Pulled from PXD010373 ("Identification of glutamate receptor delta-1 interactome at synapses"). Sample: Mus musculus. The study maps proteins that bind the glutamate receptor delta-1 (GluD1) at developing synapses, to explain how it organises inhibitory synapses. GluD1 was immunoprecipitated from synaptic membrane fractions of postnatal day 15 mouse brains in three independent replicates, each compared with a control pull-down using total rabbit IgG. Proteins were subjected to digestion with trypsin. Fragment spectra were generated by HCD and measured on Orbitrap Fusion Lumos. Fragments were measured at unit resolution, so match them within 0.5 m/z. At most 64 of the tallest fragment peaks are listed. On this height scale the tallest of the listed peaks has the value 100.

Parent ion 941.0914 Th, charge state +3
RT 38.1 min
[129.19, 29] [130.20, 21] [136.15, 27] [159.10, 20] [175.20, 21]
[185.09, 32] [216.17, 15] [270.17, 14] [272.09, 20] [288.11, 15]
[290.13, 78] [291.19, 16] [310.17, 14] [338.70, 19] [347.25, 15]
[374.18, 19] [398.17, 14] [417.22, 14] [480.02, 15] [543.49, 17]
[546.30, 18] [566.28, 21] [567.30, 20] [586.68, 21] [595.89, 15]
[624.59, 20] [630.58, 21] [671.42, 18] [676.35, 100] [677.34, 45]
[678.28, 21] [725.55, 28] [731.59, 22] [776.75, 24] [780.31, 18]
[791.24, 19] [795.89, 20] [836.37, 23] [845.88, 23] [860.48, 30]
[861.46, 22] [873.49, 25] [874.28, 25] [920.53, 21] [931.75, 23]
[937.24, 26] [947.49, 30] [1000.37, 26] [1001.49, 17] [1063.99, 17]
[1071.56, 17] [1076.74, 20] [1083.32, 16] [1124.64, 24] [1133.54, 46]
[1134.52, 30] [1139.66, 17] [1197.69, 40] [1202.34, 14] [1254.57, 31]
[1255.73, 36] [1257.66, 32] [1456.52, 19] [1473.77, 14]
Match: ENAERLQDDADTDNTGESALPTMTAR (prob. 90%)
Mods: none
Molecular formula: C111H181N35O49S
Precursor mass error: +2.0 ppm
Cleavages seen: 10 of 25
Source protein: A-type voltage-gated potassium channel KCND2 (Kcnd2, Q9Z0V2)
Species: Mus musculus
Measured neutral mass: 2820.252 Da
Residues whose order the peaks leave open: E1-D9, A10-D11, T12-T15, A19-L20, T22-M23, T24-A25
Fragment ions:
| m/z | ion |
|---|---|
| 175.20 | y1 |
| 216.17 | a2 |
| 290.13 | y5(2+) |
| 338.70 | y6(2+) |
| 347.25 | y3 |
| 676.35 | y6 |
| 677.34 | y6 iso1 |
| 860.48 | y8 |
| 873.49 | b16(2+) |
| 947.49 | y9 |
| 1071.56 | b9 |
| 1133.54 | y11 |
| 1134.52 | y11 iso1 |
| 1257.66 | b11 |